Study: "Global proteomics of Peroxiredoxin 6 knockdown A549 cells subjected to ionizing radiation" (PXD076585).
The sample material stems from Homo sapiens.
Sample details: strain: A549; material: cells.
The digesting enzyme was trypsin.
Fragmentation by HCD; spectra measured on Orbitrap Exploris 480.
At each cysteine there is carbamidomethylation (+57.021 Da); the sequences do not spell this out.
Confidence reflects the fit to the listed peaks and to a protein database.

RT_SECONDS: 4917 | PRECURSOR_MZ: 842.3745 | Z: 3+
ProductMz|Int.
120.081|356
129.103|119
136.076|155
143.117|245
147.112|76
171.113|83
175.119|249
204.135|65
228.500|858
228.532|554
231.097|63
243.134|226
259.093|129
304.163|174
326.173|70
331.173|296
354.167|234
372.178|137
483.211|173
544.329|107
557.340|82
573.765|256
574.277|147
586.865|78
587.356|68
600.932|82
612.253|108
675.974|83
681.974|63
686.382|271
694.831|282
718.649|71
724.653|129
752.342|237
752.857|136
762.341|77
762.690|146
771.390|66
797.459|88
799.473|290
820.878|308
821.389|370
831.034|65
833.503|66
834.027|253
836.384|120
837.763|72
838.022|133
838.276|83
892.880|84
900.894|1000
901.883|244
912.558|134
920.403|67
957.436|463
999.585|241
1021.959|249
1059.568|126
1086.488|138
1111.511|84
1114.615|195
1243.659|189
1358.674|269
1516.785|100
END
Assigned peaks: 175.119 y1; 304.163 y2; 573.765 y9 2+; 694.831 y11 2+; 752.342 y12 2+; 820.878 y13 2+; 900.894 y14 2+; 957.436 y15 2+; 1021.959 y16 2+; 1086.488 y17 2+; 724.653 y17 3+; 354.167 b3; 483.211 b4; 612.253 b5; 326.173 a3; 836.384 p-H2O 3+; 372.178 int(ELE)
Leading candidate: (pyro)-QELEEICHDLEARVEEEEER, firm
Mods: cyclisation to pyroglutamate on the N-terminus
Bond coverage: 10 of 19
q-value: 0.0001
Source protein: Myosin-9 (MYH9, P35579)
Protein positions: 911-930
Observed mass: 2524.102 Da
Order not fixed by the main ion series: Q1-L3, L10-E11, A12-E18